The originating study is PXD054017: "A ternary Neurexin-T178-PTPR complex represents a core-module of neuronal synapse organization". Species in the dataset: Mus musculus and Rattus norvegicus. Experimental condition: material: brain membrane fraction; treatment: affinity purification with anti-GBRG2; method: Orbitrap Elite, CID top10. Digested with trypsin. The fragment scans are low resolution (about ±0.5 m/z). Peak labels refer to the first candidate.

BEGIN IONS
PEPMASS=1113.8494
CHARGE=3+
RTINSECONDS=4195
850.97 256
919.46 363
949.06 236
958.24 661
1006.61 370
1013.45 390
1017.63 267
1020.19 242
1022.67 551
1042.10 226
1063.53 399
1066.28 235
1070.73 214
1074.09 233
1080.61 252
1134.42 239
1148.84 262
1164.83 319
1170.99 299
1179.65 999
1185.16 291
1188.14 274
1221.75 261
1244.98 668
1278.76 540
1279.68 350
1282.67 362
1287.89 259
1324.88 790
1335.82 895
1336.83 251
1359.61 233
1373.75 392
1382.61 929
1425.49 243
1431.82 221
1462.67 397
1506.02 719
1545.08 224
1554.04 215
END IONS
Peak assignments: 850.97: y18++, 919.46: y9, 949.06: y20-H2O++, 958.24: y20++, 1006.61: y10, 1063.53: y11, 1164.83: y12, 1188.14: y24++, 1221.75: y13, 1244.98: y25++, 1278.76: y14, 1279.68: y14 iso1, 1324.88: y26++, 1335.82: y15, 1336.83: y15 iso1, 1382.61: y27++, 1425.49: b12, 1431.82: b28-H2O++ or y16-NH3, 1462.67: y28++, 1506.02: y29++, 1554.04: b30++
Call: EAESC[Carbamidomethyl]DC[Carbamidomethyl]LQGFQLTHS[Formyl]LGGGTGSGMGTLLISK (more likely than not, 80%); EAESC[Carbamidomethyl]DC[Carbamidomethyl]LQGFQLT[Formyl]HSLGGGTGSGMGTLLISK (less likely, 5%)
The peaks do not settle the modification site.
Precursor neutral mass: 3338.526 Da